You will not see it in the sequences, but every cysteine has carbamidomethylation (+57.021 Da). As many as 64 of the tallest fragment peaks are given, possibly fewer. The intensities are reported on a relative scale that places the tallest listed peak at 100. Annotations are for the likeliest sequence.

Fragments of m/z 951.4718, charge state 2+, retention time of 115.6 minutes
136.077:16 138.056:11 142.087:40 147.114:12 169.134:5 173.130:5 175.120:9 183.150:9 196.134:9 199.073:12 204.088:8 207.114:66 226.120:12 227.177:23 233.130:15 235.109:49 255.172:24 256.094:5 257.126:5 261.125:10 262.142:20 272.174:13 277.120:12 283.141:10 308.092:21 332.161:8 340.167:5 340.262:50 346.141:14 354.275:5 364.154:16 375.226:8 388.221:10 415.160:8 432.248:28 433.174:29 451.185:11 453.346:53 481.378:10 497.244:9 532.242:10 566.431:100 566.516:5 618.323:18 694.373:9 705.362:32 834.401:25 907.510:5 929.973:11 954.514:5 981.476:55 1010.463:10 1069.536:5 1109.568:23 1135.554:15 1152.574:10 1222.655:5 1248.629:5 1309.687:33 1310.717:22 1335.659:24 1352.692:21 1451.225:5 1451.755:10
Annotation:
m/z 147.11: y_1
m/z 262.14: y_2
m/z 375.23: y_3
m/z 432.25: y_4
m/z 618.32: y_5
m/z 705.36: y_6
m/z 834.40: y_7
m/z 981.48: y_8
m/z 1152.57: y_9
m/z 1352.69: y_11
m/z 1451.76: y_12
m/z 235.11: b_2
m/z 364.15: b_3
m/z 451.19: b_4
m/z 1135.55: y_9-NH3
m/z 1248.63: y_10-NH3
m/z 1335.66: y_11-NH3
m/z 346.14: b_3-H2O
m/z 433.17: b_4-H2O
m/z 532.24: b_5-H2O
m/z 207.11: a_2
m/z 277.12: FE internal
Hits:
* SFESVSLK(carb)FESWGLDK (confidence 0.90)
Calculated mass: 1900.9207 Da; Matched intensity: 43%; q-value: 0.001; Observed mass: 1900.929 Da; Order not fixed by the main ion series: S1-F2, S6-L7

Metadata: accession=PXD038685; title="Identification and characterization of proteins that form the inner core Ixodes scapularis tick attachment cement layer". The study's record names Ixodes scapularis and Oryctolagus cuniculus. Laser-captured cement from skin cryosections extracted in urea buffer, reduced (TCEP), alkylated (iodoacetamide), trypsin-digested in solution; nanoflow reversed-phase C18 LC-MS/MS on Easy NanoLC II with Q Exactive, searched against tick and rabbit proteins. Sample details: extract: urea protein extract, trypsin digest. Digestion was done with trypsin. Data acquired on Q Exactive HF.